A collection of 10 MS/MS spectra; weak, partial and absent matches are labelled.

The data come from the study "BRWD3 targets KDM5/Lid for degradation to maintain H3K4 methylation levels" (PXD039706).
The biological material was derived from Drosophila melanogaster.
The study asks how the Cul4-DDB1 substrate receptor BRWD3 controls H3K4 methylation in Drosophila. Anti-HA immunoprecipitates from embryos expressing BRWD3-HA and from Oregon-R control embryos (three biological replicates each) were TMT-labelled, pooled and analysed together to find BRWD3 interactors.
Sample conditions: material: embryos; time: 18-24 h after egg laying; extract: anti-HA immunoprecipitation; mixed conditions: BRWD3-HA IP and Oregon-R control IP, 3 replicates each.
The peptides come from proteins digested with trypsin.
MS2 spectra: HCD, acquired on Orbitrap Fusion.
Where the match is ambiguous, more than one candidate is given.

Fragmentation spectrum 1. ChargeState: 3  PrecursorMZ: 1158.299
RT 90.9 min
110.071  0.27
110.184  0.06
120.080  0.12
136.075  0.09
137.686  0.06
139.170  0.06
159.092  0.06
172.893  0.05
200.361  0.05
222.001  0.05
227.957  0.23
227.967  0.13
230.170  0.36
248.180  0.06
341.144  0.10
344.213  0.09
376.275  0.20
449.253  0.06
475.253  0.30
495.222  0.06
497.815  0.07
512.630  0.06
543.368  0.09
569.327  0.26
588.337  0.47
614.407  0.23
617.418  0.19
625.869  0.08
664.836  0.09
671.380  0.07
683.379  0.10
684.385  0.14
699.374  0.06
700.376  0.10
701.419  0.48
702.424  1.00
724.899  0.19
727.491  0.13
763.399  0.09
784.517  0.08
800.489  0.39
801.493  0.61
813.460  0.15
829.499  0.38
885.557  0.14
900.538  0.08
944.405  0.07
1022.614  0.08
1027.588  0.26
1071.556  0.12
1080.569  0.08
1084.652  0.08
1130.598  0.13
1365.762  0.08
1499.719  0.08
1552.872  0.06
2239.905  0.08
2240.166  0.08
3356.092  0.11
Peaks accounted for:
376.275 y1
617.418 y3
829.499 y5
900.538 y6
1084.652 y8
543.368 b3
614.407 b4
727.491 b5
784.517 b6
885.557 b7
1022.614 b8
569.327 b9^2
625.869 b10^2
1365.762 b11
683.379 b11^2
724.899 b12-H2O^2
341.144 int. PDQ
495.222 int. PFSY
110.071 imm(H)
120.080 imm(F)
136.075 imm(Y)
230.170 cleaved tag
Top candidate: [+229.1629]-TLVAIGTHDLDTLQGPFSYEALAPDQIK[+229.1629] picked at isotope +1 - 98%

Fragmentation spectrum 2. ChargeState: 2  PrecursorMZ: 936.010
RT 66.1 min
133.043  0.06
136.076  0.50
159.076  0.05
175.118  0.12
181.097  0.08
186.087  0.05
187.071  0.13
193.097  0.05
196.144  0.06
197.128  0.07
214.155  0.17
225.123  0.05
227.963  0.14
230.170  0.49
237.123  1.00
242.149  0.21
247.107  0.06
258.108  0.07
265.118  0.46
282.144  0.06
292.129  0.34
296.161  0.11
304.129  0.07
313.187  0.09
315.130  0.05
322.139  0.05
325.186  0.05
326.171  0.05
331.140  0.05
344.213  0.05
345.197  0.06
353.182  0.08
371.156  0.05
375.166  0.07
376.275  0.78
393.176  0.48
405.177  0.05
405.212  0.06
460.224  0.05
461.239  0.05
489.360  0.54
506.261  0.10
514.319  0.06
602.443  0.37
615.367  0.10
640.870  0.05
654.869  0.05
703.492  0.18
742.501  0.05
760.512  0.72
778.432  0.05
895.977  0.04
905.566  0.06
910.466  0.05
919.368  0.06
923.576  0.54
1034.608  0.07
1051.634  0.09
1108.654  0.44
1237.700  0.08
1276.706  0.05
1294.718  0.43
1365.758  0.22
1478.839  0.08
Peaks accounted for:
376.275 y1
489.360 y2
602.443 y3
703.492 y4
760.512 y5
923.576 y6
1051.634 y7
1108.654 y8
1237.700 y9
1294.718 y10
1365.758 y11
1478.839 y12
265.118 b2
393.176 b3
506.261 b4
742.501 y5-H2O
905.566 y6-H2O
1034.608 y7-NH3
1276.706 y10-H2O
247.107 b2-H2O
375.166 b3-H2O
237.123 a2
159.076 int. GT
186.087 int. GQ
187.071 int. GE
214.155 int. QL-CO
242.149 int. QL
258.108 int. AGE
292.129 int. YQ
304.129 int. YGT-H2O
313.187 int. QLA
315.130 int. EGQ
322.139 int. YGT
405.212 int. YQL
136.076 imm(Y)
230.170 cleaved tag
Top candidate: TYQLAGEGQYGTLLK[+229.1629] - 99%

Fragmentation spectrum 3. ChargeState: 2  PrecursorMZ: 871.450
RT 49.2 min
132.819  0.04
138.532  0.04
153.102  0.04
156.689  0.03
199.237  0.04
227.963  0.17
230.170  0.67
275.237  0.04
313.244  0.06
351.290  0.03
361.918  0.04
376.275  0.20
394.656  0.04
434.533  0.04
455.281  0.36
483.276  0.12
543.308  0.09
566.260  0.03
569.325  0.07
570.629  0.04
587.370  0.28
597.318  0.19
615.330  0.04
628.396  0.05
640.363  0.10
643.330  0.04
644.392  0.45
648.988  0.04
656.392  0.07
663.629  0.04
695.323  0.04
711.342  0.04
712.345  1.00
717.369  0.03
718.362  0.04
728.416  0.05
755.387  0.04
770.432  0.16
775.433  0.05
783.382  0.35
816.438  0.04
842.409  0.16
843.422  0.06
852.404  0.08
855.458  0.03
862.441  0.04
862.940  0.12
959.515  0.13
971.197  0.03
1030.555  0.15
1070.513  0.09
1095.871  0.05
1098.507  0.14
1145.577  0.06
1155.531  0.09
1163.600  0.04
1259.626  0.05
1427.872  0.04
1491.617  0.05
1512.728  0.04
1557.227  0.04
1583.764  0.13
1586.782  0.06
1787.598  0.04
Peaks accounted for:
376.275 y1
587.370 y3
644.392 y4
775.433 y5
959.515 y7
1030.555 y8
1145.577 y9
1259.626 y10
483.276 b3
597.318 b4
712.345 b5
783.382 b6
1098.507 b9
1155.531 b10
855.458 y6-NH3
695.323 b5-NH3
852.404 b7-H2O
455.281 a3
569.325 a4
755.387 a6
1070.513 a9
862.441 precursor-H2O^2
862.940 precursor-NH3^2
230.170 cleaved tag
Top candidate: [+229.1629]-N[-17.0265]GVNDASPMGPNK[+229.1629] - 70%; alternatively something unlisted - 30%

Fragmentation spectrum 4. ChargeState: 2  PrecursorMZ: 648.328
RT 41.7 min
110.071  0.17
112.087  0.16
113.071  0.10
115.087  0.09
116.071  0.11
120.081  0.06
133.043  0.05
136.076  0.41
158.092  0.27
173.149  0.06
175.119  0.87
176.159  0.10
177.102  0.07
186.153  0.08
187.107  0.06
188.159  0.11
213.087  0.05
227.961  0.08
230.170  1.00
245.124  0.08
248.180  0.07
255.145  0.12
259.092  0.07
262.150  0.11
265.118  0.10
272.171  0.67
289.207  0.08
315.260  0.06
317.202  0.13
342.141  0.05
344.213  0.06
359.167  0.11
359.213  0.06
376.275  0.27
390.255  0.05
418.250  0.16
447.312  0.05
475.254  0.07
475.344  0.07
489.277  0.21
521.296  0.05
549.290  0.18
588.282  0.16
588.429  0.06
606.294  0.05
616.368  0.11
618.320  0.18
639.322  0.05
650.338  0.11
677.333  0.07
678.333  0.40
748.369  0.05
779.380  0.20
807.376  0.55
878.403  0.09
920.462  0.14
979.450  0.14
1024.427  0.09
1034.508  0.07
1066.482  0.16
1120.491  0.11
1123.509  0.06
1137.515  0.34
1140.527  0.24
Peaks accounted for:
175.119 y1
262.150 y2
489.277 y4
618.320 y5
878.403 y7
979.450 y8
317.202 b1
418.250 b2
549.290 b3
678.333 b4
807.376 b5
920.462 b6
1034.508 b7
158.092 y1-NH3
245.124 y2-NH3
359.167 y3-NH3
289.207 a1
390.255 a2
521.296 a3
650.338 a4
779.380 a5
639.322 precursor-H2O^2
112.087 imm(R-NH3)
230.170 cleaved tag
Top candidate: [+229.1629]-STMQ[+0.9840]ELNSR - 99%

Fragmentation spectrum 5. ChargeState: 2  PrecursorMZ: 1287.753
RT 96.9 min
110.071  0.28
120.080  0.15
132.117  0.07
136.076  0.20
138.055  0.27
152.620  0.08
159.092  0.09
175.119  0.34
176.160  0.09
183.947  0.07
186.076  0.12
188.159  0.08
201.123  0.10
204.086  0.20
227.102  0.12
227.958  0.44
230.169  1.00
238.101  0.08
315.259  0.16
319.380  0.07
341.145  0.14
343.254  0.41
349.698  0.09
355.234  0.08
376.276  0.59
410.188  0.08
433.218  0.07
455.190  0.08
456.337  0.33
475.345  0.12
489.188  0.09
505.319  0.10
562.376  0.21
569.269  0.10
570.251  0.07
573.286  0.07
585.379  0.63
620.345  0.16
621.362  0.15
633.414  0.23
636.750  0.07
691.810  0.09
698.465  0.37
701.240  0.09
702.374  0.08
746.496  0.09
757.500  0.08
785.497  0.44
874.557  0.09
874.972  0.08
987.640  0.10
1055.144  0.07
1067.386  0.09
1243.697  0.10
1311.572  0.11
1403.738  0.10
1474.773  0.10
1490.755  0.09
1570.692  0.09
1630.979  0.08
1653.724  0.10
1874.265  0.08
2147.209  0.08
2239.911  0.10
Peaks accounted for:
376.276 y1
475.345 y2
562.376 y3
633.414 y4
746.496 y5
874.557 y6
987.640 y7
343.254 b1
456.337 b2
585.379 b3
698.465 b4
785.497 b5
315.259 a1
757.500 a5
341.145 int. PEN
355.234 int. LLQ
455.190 int. PENN
136.076 imm(Y)
230.169 cleaved tag
Top candidate: [+229.1629]-ILELSPENNYALLQIASVK[+229.1629] picked at isotope +1 - 90%; alternatively [+229.1629]-ILELSPEN[+0.9840]NYALLQIASVK[+229.1629] - 5%
Either deamidation, or the instrument picked a heavier isotope.

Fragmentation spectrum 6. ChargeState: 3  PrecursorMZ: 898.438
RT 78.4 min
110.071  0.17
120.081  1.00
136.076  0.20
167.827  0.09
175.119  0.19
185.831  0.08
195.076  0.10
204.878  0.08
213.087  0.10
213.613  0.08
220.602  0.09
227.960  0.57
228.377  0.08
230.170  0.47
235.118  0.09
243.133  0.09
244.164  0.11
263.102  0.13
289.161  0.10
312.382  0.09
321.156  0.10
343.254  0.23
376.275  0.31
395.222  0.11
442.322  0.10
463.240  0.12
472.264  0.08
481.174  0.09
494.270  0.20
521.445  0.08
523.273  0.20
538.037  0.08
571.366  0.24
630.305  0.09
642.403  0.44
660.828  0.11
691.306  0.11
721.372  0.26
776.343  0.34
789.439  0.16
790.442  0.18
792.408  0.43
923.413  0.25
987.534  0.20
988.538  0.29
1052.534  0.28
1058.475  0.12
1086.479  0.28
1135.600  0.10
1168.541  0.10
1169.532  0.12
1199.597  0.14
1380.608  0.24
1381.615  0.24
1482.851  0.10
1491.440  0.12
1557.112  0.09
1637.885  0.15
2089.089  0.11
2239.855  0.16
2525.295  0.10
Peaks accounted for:
175.119 y1
289.161 y3
213.613 y4^2
523.273 y5
721.372 y7
792.408 y8
1168.541 y12
1380.608 y14
343.254 b1
442.322 b2
571.366 b3
642.403 b4
789.439 b5
987.534 b7-CH4SO
481.174 int. AM[+15.9949]FD
110.071 imm(H)
120.081 imm(F)
230.170 cleaved tag
790.442 b5 M+1
988.538 b7-CH4SO M+1
1381.615 y14 M+1
Top candidate: [+229.1629]-LVEAM[+15.9949]FDFLPDSSSDAPTPHGGR picked at isotope +2 - 99%

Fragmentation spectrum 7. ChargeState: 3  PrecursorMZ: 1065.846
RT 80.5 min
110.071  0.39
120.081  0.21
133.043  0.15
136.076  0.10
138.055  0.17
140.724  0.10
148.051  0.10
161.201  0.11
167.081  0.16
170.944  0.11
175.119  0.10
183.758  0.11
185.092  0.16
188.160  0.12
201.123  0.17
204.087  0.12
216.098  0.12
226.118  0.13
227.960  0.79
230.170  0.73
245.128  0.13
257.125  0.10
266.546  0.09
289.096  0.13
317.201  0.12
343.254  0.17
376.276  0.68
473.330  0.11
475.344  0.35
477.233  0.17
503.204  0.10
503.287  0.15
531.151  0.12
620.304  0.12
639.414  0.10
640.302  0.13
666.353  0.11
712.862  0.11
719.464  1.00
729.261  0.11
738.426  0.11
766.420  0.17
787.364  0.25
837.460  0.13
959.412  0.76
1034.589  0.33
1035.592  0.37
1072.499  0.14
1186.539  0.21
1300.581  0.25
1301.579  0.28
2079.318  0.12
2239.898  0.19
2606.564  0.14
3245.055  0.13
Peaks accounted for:
376.276 y1
475.344 y2
719.464 y4
1034.589 y7
317.201 b1
477.233 b2
640.302 b3
787.364 b4
959.412 b6
1072.499 b7
1186.539 b8
1300.581 b9
257.125 int. QAG
289.096 int. AGC[+57.0215]
120.081 imm(F)
133.043 imm(C(cam))
136.076 imm(Y)
230.170 cleaved tag
1035.592 y7 M+1
1301.579 b9 M+1
Top candidate: [+229.1629]-SC[+57.0215]YFGDINNIQAGC[+57.0215]QSDPSMPFVK[+229.1629] picked at isotope +2 - 98%

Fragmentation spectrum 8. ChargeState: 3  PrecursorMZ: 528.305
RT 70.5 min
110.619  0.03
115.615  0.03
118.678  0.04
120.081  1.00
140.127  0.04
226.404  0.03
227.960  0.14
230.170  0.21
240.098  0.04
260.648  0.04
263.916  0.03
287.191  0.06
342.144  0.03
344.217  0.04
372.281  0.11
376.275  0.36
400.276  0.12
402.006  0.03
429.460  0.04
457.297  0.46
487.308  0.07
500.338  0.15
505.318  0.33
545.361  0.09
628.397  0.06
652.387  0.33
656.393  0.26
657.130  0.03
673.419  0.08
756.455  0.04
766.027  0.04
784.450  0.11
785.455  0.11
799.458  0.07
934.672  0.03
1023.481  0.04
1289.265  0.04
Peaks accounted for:
376.275 y1
505.318 y2
652.387 y3
799.458 y4
287.191 b1
400.276 b2
457.297 b3
656.393 b5
784.450 b6
487.308 y2-H2O
372.281 a2
628.397 a5
756.455 a6
120.081 imm(F)
230.170 cleaved tag
785.455 b6 M+1
Top candidate: [+229.1629]-GIGAQQFFEK[+229.1629] - 99%

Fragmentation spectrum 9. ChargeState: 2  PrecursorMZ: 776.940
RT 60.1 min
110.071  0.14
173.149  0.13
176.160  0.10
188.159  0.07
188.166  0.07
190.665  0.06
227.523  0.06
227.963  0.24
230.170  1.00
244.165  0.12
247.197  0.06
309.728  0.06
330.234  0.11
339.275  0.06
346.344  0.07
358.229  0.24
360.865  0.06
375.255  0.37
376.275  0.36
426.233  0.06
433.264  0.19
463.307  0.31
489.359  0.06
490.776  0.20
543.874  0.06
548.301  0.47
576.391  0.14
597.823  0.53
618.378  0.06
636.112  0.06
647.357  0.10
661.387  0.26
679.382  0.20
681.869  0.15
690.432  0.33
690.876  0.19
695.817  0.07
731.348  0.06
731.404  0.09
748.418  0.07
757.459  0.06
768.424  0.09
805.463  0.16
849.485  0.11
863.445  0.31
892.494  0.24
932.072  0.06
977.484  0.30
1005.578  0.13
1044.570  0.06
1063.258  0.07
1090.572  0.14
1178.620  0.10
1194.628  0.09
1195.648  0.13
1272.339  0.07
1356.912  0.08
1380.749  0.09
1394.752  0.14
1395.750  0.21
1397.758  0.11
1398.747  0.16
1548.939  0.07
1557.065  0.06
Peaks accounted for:
376.275 y1
463.307 y2
576.391 y3
690.432 y4
805.463 y5
892.494 y6
1005.578 y7
1195.648 y8
358.229 b1
548.301 b2
661.387 b3
748.418 b4
863.445 b5
977.484 b6
1090.572 b7
1178.620 y8-NH3
330.234 a1
768.424 precursor-NH3^2
230.170 cleaved tag
Top candidate: [+229.1629]-QW[+3.9949]LSDNISK[+229.1629] - 90%

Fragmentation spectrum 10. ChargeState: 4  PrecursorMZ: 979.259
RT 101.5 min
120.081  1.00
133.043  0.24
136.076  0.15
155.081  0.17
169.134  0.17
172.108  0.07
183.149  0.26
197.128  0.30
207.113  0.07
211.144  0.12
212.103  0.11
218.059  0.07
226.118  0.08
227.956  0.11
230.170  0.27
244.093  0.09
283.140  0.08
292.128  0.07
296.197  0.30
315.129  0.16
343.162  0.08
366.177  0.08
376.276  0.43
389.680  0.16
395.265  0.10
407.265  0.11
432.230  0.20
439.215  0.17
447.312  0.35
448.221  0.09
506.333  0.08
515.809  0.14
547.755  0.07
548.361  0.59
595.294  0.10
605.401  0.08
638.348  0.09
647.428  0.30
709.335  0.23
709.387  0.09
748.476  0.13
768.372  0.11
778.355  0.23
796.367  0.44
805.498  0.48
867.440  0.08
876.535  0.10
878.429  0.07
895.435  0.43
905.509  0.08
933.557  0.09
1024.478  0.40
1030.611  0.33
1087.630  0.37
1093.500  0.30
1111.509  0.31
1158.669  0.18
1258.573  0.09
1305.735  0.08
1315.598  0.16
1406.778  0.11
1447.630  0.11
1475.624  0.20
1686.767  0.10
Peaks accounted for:
376.276 y1
447.312 y2
548.361 y3
647.428 y4
748.476 y5
805.498 y6
876.535 y7
933.557 y8
1030.611 y9
515.809 y9^2
1087.630 y10
1158.669 y11
1305.735 y12
1406.778 y13
432.230 b2
595.294 b3
709.335 b4
796.367 b5
895.435 b6
1024.478 b7
1111.509 b8
1258.573 b9
1315.598 b10
1475.624 b11
778.355 b5-H2O
1093.500 b8-H2O
768.372 a5
867.440 a6
1447.630 a11
155.081 int. GP
169.134 int. PV-CO
183.149 int. PL-CO
197.128 int. PV
211.144 int. PL
212.103 int. GPG
218.059 int. GC[+57.0215]
226.118 int. AGP
244.093 int. NE
283.140 int. AGPG
292.128 int. SFG
296.197 int. PVV
315.129 int. NEA
343.162 int. VNE
395.265 int. PVVV
407.265 int. PLPV
506.333 int. PLPVV
605.401 int. PLPVVV
638.348 int. PVVVNE
120.081 imm(F)
133.043 imm(C(cam))
136.076 imm(Y)
230.170 cleaved tag
Top candidate: [+229.1629]-SDYNSVESFGC[+57.0215]PLPVVVNEALTFAGPGAGTVTAK[+229.1629] picked at isotope +1 - 95%